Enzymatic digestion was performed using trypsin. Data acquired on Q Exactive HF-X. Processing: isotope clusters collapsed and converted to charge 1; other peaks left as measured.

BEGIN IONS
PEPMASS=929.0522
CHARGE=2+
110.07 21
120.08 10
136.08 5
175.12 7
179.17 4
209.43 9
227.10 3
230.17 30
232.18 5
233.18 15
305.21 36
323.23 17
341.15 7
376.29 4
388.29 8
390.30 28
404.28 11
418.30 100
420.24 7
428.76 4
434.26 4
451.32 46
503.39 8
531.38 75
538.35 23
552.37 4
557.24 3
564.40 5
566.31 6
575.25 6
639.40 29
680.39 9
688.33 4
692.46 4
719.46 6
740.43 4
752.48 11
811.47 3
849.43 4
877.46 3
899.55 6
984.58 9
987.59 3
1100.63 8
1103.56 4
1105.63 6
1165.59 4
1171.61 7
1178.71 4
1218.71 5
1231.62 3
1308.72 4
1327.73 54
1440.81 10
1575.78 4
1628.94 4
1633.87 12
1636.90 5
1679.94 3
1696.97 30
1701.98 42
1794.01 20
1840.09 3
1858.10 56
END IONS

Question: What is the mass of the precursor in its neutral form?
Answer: Computed: 1856.090 Da. Method: (m/z − 1.00728) × 2.

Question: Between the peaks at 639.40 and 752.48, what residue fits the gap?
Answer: The spacing comes out at 113.08. That corresponds to leucine or isoleucine (L/I), residue mass 113.08.

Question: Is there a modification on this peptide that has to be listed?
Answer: Yes. What should be reported: a TMTpro tag on the N-terminus and a TMTpro tag on K11.

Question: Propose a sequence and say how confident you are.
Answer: (tmtpro)-IIPENSFITSK(tmtpro), probability 99%

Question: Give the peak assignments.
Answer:
- Imm-F, 120.08
- int PE, 227.10
- whole tag, 305.21
- int PEN, 341.15
- a1, 390.30
- b1, 418.30
- y1, 451.32
- a2, 503.39
- b2, 531.38
- y2, 538.35
- int PENSF, 575.25
- y3, 639.40
- int PENSFI, 688.33
- y4, 752.48
- y5, 899.55
- y7, 1100.63
- b7, 1105.63
- b8, 1218.71
- y9-H2O, 1308.72

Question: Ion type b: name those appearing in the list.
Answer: b1, b2, b7 and b8.

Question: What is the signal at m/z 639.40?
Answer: m/z: 639.40 | Ion: y3 | Description: the last 3 residues (TSK), charge 1+

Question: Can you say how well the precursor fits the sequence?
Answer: With a calculated m/z of 929.0525, the error comes to -0.3 ppm.

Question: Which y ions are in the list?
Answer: y1, y2, y3, y4, y5 and y7.